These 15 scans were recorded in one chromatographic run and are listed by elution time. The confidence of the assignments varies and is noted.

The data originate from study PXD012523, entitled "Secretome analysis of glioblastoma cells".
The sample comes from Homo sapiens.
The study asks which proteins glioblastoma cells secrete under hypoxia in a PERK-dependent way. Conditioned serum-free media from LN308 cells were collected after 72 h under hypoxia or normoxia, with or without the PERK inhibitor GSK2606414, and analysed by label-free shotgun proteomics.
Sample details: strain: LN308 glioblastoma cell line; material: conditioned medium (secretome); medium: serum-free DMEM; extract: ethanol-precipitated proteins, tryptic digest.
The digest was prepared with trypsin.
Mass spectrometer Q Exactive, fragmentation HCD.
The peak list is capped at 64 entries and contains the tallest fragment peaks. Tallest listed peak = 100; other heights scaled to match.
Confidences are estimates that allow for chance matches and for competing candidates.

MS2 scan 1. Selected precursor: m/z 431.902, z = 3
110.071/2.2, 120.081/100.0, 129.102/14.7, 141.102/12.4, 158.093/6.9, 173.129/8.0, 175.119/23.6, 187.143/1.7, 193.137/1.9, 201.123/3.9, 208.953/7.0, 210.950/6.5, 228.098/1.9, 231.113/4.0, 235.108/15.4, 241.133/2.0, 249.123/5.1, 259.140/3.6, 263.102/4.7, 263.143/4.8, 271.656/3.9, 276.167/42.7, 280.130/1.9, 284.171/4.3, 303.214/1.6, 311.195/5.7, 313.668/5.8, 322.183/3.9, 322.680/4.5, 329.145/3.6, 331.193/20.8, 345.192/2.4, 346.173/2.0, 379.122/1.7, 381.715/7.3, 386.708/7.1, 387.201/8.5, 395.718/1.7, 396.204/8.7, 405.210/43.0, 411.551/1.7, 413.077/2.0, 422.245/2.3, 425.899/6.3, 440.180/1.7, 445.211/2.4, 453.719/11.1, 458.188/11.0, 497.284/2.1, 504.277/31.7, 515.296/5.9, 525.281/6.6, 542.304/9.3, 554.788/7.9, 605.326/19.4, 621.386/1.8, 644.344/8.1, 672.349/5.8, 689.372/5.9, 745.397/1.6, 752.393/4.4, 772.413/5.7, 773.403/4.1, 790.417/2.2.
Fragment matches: 175.119 is y1+ +R; 276.167 is y2+ +T; 405.210 is y3+ +E; 504.277 is y4+ +V; 605.326 is y5+ +T; 752.393 is y6+ +F; 554.788 is y9++ +RAE; 542.304 is b4+; 271.656 is b4++; 689.372 is b5+ +F; 345.192 is b5++; 790.417 is b6+ +T; 158.093 is y1-NH3+; 259.140 is y2-NH3+; 387.201 is y3-H2O+; 525.281 is b4-NH3+; 263.143 is b4-NH3++; 672.349 is b5-NH3+; 772.413 is b6-H2O+; 386.708 is b6-H2O++; 425.899 is precursor-H2O+++; 173.129 is internal TV-CO; 201.123 is internal TV; 231.113 is internal FT-H2O; 249.123 is internal FT; 120.081 is immonium F
Top hit: (cam)-KRAEFTVETR (prob. 0.80)

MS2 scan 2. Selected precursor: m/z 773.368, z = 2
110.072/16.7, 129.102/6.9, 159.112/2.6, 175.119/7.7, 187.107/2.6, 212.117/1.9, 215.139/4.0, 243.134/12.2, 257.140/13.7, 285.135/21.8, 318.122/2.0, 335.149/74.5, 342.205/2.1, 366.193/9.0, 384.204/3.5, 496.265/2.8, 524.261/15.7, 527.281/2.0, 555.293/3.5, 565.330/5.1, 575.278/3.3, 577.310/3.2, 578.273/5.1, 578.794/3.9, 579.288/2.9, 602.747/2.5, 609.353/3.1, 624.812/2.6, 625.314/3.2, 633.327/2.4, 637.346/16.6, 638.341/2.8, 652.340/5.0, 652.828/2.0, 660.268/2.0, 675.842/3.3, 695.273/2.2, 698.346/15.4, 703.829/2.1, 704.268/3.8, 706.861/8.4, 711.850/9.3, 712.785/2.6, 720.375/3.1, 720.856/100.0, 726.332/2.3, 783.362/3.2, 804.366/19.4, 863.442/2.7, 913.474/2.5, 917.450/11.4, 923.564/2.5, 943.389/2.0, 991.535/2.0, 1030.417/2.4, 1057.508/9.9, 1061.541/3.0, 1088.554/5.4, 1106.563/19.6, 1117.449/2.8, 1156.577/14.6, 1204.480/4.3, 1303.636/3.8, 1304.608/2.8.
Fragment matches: no ion series assigned
Top hit: unassigned

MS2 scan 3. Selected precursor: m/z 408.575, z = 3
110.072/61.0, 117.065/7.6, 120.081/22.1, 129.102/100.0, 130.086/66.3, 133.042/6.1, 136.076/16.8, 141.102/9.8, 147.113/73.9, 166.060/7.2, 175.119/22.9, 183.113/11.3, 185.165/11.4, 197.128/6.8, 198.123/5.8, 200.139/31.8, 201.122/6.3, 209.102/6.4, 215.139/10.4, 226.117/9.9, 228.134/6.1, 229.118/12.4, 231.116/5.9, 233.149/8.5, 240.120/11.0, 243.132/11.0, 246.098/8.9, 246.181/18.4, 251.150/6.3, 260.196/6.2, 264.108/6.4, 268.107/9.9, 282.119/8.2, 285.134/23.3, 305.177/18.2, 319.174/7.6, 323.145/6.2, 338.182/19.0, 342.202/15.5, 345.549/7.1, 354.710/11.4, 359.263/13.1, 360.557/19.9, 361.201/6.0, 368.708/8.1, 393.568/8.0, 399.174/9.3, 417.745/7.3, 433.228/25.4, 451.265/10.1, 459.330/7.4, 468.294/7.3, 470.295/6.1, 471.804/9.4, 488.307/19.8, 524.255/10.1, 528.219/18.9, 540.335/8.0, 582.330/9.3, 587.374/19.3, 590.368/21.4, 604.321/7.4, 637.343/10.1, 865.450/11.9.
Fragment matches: 147.113 is y1+ +K; 246.181 is y2+ +V; 359.263 is y3+ +L; 488.307 is y4+ +E; 587.374 is y5+ +V; 471.804 is y8++ +GK(cam)I; 540.335 is y9++ +H; 360.557 is y9+++; 282.119 is b3+ +GSH; 524.255 is b5+ +GK(cam); 637.343 is b6+ +I; 319.174 is b6++; 368.708 is b7++ +V; 865.450 is b8+ +E; 433.228 is b8++; 129.102 is y1-H2O+; 130.086 is y1-NH3+; 470.295 is y4-H2O+; 264.108 is b3-H2O+; 117.065 is a2+; 342.202 is internal IVE; 110.072 is immonium H
Top hit: GSHGK(cam)IVELVK (prob. 0.70)

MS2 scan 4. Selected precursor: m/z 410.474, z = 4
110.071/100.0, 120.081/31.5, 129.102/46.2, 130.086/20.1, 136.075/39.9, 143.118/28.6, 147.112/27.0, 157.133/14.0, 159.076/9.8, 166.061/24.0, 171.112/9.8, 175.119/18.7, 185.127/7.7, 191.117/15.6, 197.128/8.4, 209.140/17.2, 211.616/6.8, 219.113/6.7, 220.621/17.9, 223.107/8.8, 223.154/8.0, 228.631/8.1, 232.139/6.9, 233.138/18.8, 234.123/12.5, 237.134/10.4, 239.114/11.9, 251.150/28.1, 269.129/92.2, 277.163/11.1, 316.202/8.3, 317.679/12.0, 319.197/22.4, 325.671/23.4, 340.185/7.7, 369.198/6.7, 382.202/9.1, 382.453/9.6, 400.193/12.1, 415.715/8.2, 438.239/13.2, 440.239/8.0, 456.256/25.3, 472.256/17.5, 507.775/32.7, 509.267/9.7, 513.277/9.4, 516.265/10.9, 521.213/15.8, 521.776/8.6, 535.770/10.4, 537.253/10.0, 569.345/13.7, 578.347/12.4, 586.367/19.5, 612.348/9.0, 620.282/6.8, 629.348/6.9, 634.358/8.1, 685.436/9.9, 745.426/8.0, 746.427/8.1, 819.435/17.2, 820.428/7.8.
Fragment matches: 147.112 is y1+ +K; 319.197 is y3+ +TA; 456.256 is y4+ +H; 228.631 is y4++; 569.345 is y5+ +L; 819.435 is y7+ +SY; 509.267 is y13+++; 382.202 is y13++++; 251.150 is b2+ +IH; 325.671 is b5++ +QRN(deam); 535.770 is b9++; 129.102 is y1-H2O+; 130.086 is y1-NH3+; 233.138 is b2-H2O+; 223.154 is a2+; 400.193 is internal QRN(deam); 537.253 is internal HQRN(deam); 110.071 is immonium H; 136.075 is immonium Y; 382.453 is y13++++ isotope
Top hit: IHQRN(deam)GLSYLHTAK (prob. 0.95)
Explained intensity: 42%

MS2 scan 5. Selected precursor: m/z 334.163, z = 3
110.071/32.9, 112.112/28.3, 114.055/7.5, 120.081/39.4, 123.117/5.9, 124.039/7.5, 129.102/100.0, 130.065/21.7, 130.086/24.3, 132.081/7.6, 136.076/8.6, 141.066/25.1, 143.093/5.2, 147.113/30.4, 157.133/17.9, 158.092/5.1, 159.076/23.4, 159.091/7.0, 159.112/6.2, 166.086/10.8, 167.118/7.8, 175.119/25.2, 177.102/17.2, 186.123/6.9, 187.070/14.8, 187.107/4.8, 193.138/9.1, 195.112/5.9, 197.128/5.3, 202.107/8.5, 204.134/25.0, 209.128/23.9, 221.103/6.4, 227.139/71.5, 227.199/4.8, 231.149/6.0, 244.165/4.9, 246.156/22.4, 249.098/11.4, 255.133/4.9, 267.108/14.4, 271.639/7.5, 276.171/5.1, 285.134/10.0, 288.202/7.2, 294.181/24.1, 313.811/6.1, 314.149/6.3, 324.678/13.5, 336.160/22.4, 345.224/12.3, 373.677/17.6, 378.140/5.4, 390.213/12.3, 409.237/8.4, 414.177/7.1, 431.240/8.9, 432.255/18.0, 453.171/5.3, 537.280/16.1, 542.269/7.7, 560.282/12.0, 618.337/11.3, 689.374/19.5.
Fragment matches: 147.113 is y1+ +K; 294.181 is y2+ +F; 431.240 is y3+ +H; 560.282 is y4+ +E; 373.677 is y6++ +GE; 255.133 is b2+ +(+26)-DL; 129.102 is y1-H2O+; 130.086 is y1-NH3+; 276.171 is y2-H2O+; 542.269 is y4-H2O+; 271.639 is y4-H2O++; 336.160 is y5-H2O++; 114.055 is a1+; 227.139 is a2+; 414.177 is internal EHF; 453.171 is internal GEEH; 110.071 is immonium H; 120.081 is immonium F
Top hit: (+26)-DLGEEHFK (prob. 0.85)
Explained intensity: 44%

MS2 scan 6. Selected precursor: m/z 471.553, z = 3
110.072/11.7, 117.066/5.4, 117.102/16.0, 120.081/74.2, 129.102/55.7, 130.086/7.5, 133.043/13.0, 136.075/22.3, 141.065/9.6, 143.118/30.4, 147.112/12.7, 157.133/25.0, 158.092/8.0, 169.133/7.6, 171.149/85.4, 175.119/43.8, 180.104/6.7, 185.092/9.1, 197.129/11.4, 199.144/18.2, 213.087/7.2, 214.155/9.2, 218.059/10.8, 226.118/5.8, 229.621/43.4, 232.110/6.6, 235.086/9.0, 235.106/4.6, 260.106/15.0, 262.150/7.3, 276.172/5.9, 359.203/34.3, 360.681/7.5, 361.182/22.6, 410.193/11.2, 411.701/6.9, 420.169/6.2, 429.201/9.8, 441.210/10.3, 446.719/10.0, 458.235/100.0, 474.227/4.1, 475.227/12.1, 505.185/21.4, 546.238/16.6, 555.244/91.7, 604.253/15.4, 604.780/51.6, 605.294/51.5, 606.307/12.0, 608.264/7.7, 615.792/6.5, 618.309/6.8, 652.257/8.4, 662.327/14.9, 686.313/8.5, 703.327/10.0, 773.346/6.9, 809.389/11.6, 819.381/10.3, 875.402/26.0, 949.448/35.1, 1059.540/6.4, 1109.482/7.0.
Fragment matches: 175.119 is y1+ +R; 361.182 is y3+ +GE; 458.235 is y4+ +P; 229.621 is y4++; 662.327 is y6+ +GF; 809.389 is y7+ +F; 199.144 is b2+ +VV; 604.253 is b5+ +C(cam)GM(cam); 1109.482 is b10+; 158.092 is y1-NH3+; 441.210 is y4-NH3+; 171.149 is a2+; 218.059 is internal C(cam)G; 232.110 is internal VC(cam)-CO; 260.106 is internal VC(cam); 120.081 is immonium F; 133.043 is immonium C(cam)
Top hit: VVC(cam)GM(cam)FGFPGER (prob. 0.60); alternatively (cam)-VVC(cam)GMFGFPGER (prob. 0.15)
Localization is not certain.

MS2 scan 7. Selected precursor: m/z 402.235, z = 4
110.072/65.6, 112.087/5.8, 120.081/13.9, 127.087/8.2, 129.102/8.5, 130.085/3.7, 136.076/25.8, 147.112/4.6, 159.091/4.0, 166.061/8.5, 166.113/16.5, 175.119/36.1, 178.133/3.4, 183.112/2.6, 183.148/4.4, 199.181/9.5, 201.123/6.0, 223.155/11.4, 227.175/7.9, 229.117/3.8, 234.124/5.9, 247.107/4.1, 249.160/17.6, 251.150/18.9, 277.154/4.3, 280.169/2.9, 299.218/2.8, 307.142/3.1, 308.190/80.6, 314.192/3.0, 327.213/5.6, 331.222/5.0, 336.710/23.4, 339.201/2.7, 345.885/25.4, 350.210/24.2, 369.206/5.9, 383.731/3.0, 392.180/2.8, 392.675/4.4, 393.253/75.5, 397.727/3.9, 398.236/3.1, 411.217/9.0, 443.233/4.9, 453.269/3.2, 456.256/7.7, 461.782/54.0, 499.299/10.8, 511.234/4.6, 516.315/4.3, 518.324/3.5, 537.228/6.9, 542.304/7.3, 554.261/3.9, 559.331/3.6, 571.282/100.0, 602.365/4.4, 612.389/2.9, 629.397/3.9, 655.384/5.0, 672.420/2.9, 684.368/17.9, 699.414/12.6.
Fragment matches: 175.119 is y1+ +R; 331.222 is y2+ +R; 166.113 is y2++; 559.331 is y4+ +VE; 280.169 is y4++; 672.420 is y5+ +L; 336.710 is y5++; 393.253 is y6++ +L; 461.782 is y7++ +H; 308.190 is y7+++; 518.324 is y8++ +I; 345.885 is y8+++; 327.213 is b2+ +(cam)-RI; 456.256 is b3+ +E; 571.282 is b4+ +D; 684.368 is b5+ +I; 411.217 is b6++ +H; 314.192 is y2-NH3+; 443.233 is y3-NH3+; 542.304 is y4-NH3+; 655.384 is y5-NH3+; 453.269 is y7-NH3++; 554.261 is b4-NH3+; 299.218 is a2+; 199.181 is internal LL-CO; 201.123 is internal DI-CO; 223.155 is internal IH-CO; 227.175 is internal LL; 229.117 is internal DI; 251.150 is internal IH; 110.072 is immonium H; 112.087 is immonium R-NH3
Top hit: (cam)-RIEDIHLLVERR (prob. 0.70)

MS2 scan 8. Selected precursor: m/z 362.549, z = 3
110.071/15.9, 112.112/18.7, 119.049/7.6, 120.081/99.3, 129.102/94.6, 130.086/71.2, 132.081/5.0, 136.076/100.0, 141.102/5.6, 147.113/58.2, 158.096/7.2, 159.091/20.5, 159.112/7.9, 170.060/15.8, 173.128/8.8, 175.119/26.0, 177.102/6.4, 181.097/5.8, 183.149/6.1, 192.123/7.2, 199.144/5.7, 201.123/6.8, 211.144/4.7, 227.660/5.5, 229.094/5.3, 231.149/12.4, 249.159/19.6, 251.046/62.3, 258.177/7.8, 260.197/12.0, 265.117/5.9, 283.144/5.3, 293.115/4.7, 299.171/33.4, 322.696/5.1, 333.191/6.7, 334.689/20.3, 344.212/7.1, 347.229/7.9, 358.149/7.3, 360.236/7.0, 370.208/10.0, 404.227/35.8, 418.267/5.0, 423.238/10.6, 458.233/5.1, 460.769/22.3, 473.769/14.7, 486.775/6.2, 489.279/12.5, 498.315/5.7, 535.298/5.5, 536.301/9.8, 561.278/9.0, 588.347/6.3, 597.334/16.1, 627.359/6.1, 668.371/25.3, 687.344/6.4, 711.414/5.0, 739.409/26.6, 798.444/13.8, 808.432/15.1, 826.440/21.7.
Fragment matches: 147.113 is y1+ +K; 260.197 is y2+ +L; 347.229 is y3+ +S; 418.267 is y4+ +A; 473.769 is y9++; 192.123 is b3++ +(+26)-ISR; 597.334 is b5+ +VD; 299.171 is b5++; 668.371 is b6+ +A; 334.689 is b6++; 739.409 is b7+ +A; 370.208 is b7++; 826.440 is b8+ +S; 129.102 is y1-H2O+; 130.086 is y1-NH3+; 201.123 is y4-NH3++; 808.432 is b8-H2O+; 112.112 is a1+; 199.144 is a2+; 711.414 is a7+; 798.444 is a8+; 458.233 is internal SRVD
Top hit: (+26)-ISRVDAASLK (prob. 0.60)

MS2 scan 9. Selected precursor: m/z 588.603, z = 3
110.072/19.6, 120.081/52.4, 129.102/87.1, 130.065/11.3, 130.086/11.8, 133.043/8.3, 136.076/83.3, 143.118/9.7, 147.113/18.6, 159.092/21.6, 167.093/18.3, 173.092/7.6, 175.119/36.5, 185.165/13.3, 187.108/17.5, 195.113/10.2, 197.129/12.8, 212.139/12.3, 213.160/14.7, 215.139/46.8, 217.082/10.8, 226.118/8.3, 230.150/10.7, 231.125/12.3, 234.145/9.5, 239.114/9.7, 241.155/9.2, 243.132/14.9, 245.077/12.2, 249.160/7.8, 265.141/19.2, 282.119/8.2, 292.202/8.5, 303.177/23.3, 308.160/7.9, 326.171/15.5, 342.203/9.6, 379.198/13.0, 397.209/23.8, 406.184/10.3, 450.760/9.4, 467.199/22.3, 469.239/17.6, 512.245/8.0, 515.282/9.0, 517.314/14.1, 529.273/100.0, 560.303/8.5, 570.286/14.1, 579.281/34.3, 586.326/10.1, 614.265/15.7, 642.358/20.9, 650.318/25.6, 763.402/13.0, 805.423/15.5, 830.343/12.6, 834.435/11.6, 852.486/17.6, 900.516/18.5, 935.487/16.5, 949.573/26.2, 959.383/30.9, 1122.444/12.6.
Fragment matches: 175.119 is y1+ +R; 303.177 is y2+ +Q; 529.273 is y4+ +PE; 265.141 is y4++; 642.358 is y5+ +L; 805.423 is y6+ +Y; 282.119 is b2+ +H(cam)S; 467.199 is b4+ +GQ; 614.265 is b5+ +F; 830.343 is b7+ +TD; 959.383 is b8+ +E; 1122.444 is b9+ +Y; 512.245 is y4-NH3+; 167.093 is a1+; 217.082 is internal TD; 245.077 is internal DE; 110.072 is immonium H; 120.081 is immonium F; 136.076 is immonium Y
Top hit: H(cam)SGQFTDEYLPEQR (prob. 0.40); alternatively (cam)-HSGQFTDEYLPEQR (prob. 0.30)
Localization is not certain.

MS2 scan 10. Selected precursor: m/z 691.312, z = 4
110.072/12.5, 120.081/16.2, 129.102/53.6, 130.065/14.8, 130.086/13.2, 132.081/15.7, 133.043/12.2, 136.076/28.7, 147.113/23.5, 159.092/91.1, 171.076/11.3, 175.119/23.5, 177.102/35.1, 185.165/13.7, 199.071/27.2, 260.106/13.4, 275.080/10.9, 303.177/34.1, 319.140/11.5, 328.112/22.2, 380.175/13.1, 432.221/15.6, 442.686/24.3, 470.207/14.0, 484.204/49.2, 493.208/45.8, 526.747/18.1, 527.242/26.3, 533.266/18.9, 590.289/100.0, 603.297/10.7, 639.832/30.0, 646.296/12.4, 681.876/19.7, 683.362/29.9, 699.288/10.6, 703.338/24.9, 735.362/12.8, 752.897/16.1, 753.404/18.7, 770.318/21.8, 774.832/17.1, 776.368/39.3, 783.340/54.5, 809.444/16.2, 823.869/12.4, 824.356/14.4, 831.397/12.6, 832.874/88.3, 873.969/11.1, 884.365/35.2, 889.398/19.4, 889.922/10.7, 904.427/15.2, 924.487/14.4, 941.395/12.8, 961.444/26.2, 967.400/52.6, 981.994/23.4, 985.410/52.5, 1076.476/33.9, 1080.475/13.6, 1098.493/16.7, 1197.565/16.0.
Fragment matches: 175.119 is y1+ +R; 303.177 is y2+ +Q; 432.221 is y3+ +E; 533.266 is y4+ +T; 590.289 is y5+ +G; 776.368 is y6+ +W; 904.427 is y8+ +GA; 961.444 is y9+ +G; 1076.476 is y10+ +D; 783.340 is y14++; 832.874 is y15++ +V; 319.140 is b2+ +(cam)-FN; 527.242 is b4+ +AH; 699.288 is b6+ +GD; 770.318 is b7+ +A; 884.365 is b8+ +N; 442.686 is b8++; 985.410 is b9+ +T; 493.208 is b9++; 1098.493 is b10+ +I; 1197.565 is b11+ +V; 380.175 is y6-NH3++; 774.832 is y14-NH3++; 823.869 is y15-H2O++; 824.356 is y15-NH3++; 967.400 is b9-H2O+; 484.204 is b9-H2O++; 1080.475 is b10-H2O+; 177.102 is a1+; 260.106 is internal VC(cam); 275.080 is internal C(cam)N; 110.072 is immonium H; 120.081 is immonium F; 133.043 is immonium C(cam); 159.092 is immonium W
Top hit: (cam)-FNAHGDANTIVC(cam)NSKDGGAWGTEQR (prob. 0.50); alternatively FNAH(cam)GDANTIVC(cam)NSKDGGAWGTEQR (prob. 0.10)
Localization is not certain.

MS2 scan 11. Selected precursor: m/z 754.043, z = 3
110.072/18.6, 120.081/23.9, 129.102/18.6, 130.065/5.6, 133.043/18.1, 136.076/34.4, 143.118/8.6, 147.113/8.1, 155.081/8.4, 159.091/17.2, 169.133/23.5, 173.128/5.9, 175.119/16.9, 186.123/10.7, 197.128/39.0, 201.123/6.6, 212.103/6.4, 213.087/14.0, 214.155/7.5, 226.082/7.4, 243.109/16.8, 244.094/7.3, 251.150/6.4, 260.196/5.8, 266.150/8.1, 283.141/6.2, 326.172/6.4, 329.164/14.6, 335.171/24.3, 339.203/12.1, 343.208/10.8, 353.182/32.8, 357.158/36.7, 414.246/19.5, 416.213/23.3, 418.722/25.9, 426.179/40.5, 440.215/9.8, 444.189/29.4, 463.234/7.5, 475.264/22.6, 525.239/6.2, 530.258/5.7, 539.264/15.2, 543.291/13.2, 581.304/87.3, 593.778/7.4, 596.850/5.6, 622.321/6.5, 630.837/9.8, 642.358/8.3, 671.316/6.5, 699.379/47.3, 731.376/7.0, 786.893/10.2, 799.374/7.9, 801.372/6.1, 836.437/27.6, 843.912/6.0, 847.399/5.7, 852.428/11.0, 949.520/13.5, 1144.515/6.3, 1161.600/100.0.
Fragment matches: 175.119 is y1+ +R; 343.208 is y3+ +PA; 414.246 is y4+ +A; 543.291 is y5+ +E; 642.358 is y6+ +V; 699.379 is y7+ +G; 836.437 is y8+ +H; 418.722 is y8++; 949.520 is y9+ +I; 475.264 is y9++; 1161.600 is y11+ +PD; 581.304 is y11++; 630.837 is y12++ +V; 731.376 is y14++ +NS; 852.428 is y16++ +NQ; 197.128 is b2+ +(+26)-LG; 357.158 is b3+ +C(cam); 444.189 is b4+ +S; 671.316 is b6+ +LN; 799.374 is b7+ +Q; 622.321 is y12-NH3++; 786.893 is y15-NH3++; 843.912 is y16-NH3++; 426.179 is b4-H2O+; 539.264 is b5-H2O+; 801.372 is b15-NH3++; 169.133 is a2+; 329.164 is a3+; 173.128 is internal SL-CO; 201.123 is internal SL; 213.087 is internal PD; 243.109 is internal NQ; 251.150 is internal IH; 326.172 is internal PDI; 110.072 is immonium H; 133.043 is immonium C(cam)
Top hit: (+26)-LGC(cam)SLNQNSVPDIHGVEAPAR (prob. 0.90)
Explained intensity: 70%

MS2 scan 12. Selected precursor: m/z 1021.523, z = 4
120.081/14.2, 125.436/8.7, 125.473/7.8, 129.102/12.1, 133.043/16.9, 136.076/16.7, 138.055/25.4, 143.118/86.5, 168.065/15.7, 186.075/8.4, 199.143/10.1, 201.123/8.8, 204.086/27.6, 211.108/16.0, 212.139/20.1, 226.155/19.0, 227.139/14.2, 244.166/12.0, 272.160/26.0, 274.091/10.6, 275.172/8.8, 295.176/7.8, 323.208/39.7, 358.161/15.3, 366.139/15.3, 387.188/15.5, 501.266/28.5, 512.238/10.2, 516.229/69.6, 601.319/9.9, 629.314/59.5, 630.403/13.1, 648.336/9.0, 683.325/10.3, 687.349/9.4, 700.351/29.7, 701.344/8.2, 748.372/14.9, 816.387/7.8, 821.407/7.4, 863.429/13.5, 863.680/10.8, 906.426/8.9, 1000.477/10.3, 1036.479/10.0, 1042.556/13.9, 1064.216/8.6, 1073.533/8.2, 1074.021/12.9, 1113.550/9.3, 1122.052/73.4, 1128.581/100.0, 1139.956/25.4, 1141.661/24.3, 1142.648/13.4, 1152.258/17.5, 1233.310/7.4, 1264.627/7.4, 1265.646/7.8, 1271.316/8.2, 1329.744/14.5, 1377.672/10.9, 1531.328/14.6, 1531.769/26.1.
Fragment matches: 275.172 is y2+ +QK; 501.266 is y4+ +PE; 648.336 is y5+ +F; 906.426 is y7+ +EE; 1073.533 is y18++; 1122.052 is y19++ +P; 748.372 is y19+++; 1264.627 is y22++ +GEV; 1377.672 is y24++ +PE; 1128.581 is y30+++; 1152.258 is y31+++ +A; 1271.316 is y34+++ +DEL; 272.160 is b2+ +(cam)-LT; 387.188 is b3+ +D; 516.229 is b4+ +E; 629.314 is b5+ +L; 700.351 is b6+ +A; 1329.744 is b12+; 129.102 is y1-H2O+; 1113.550 is y19-NH3++; 143.118 is a1+; 244.166 is a2+; 601.319 is a5+; 226.155 is internal PK; 323.208 is internal PPK; 358.161 is internal DEL; 512.238 is internal PEGEV; 120.081 is immonium F
Top hit: (cam)-LTDELAPPKPPLPEGEVPPPRPPPPEEKDEEFPEQK (prob. 0.35)

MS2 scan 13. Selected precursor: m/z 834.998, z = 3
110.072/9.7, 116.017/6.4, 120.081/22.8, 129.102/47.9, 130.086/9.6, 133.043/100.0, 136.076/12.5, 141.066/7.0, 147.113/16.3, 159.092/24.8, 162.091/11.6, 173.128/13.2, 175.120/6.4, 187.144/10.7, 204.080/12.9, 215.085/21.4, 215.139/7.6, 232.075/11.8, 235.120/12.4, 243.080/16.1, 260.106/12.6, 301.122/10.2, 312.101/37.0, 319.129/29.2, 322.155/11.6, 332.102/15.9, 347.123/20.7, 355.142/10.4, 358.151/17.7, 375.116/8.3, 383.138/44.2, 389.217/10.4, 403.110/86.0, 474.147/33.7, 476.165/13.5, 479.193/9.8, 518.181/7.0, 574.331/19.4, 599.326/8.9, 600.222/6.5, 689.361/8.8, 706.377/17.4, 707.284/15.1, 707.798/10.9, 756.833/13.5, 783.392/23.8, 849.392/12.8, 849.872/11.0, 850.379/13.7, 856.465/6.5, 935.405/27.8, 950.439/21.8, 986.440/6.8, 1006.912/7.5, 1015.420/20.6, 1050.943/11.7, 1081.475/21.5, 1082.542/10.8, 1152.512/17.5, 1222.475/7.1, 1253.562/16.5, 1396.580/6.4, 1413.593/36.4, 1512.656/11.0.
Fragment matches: no ion series assigned
Top hit: unknown

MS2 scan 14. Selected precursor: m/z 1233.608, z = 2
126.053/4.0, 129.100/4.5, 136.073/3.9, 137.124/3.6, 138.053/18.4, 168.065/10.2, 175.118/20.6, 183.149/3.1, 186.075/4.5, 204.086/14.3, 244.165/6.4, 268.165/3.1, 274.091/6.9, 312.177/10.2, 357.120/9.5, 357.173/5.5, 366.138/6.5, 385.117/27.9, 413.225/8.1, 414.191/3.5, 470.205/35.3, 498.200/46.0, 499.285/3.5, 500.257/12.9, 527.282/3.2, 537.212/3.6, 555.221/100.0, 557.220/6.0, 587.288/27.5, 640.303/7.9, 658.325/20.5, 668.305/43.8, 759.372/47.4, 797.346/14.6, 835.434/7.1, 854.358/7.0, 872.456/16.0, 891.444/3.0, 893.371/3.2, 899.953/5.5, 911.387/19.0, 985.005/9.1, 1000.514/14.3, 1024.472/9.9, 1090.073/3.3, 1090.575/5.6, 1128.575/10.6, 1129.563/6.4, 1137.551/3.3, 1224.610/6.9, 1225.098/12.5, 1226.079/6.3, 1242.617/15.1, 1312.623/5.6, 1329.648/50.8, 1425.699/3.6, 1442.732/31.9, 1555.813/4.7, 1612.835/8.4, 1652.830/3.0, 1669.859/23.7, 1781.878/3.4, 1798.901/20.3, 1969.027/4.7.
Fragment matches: 175.118 is y1+ +R; 312.177 is y2+ +H; 413.225 is y3+ +T; 500.257 is y4+ +S; 587.288 is y5+ +S; 658.325 is y6+ +A; 759.372 is y7+ +T; 872.456 is y8+ +I; 1000.514 is y9+ +Q; 1128.575 is y10+ +Q; 1242.617 is y11+ +N; 1329.648 is y12+ +S; 1442.732 is y13+ +I; 1555.813 is y14+ +I; 1612.835 is y15+ +G; 1669.859 is y16+ +G; 835.434 is y16++; 1798.901 is y17+ +E; 899.953 is y17++; 985.005 is y19++ +GI; 1090.073 is y21++ +PL; 385.117 is b4+; 498.200 is b5+ +L; 555.221 is b6+ +G; 668.305 is b7+ +I; 797.346 is b8+ +E; 911.387 is b10+ +GG; 1024.472 is b11+ +I; 1137.551 is b12+ +I; 1312.623 is y12-NH3+; 1425.699 is y13-NH3+; 1652.830 is y16-NH3+; 1781.878 is y17-NH3+; 891.444 is y17-NH3++; 537.212 is b6-H2O+; 893.371 is b10-H2O+; 357.120 is a4+; 470.205 is a5+; 1225.098 is precursor-NH3++; 268.165 is internal GPL; 357.173 is internal GIEG; 1090.575 is y21++ isotope
Top hit: C(pyrocam)SGPLGIEGGIISNQQITASSTHR (prob. 0.70)

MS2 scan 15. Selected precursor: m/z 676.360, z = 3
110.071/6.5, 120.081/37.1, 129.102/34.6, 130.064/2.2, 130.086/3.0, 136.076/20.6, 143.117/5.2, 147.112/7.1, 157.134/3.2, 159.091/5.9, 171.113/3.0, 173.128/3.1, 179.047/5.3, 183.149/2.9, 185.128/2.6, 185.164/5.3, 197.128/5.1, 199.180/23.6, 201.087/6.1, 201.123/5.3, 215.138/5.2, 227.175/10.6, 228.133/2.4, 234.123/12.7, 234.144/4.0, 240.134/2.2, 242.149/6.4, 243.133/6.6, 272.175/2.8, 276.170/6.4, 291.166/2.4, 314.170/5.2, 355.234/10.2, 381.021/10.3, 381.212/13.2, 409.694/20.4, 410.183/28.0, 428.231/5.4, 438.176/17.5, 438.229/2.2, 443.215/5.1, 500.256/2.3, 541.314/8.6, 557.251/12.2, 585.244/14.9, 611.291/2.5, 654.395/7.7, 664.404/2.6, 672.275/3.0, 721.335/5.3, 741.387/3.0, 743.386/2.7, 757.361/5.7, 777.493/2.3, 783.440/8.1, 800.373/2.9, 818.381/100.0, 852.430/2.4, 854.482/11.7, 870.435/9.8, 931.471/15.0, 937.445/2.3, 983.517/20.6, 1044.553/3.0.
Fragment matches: 147.112 is y1+ +K; 234.144 is y2+ +S; 381.212 is y3+ +F; 721.335 is y6+ +D(-h2o)GW; 818.381 is y7+ +P; 409.694 is y7++; 931.471 is y8+ +I; 1044.553 is y9+ +I; 227.175 is b2+ +II; 355.234 is b3+ +Q; 541.314 is b4+ +W; 654.395 is b5+ +L; 783.440 is b6+ +E; 854.482 is b7+ +A; 983.517 is b8+ +E; 129.102 is y1-H2O+; 130.086 is y1-NH3+; 800.373 is y7-H2O+; 199.180 is a2+; 201.087 is internal EA; 215.138 is internal LE-CO; 242.149 is internal IQ; 243.133 is internal LE; 314.170 is internal LEA; 428.231 is internal IQW; 438.176 is internal PD(-h2o)GW; 443.215 is internal LEAE; 585.244 is internal PD(-h2o)GWF; 672.275 is internal PD(-h2o)GWFS; 120.081 is immonium F; 159.091 is immonium W
Top hit: IIQWLEAEIIPD(-h2o)GWFSK (prob. 0.85)
Explained intensity: 70%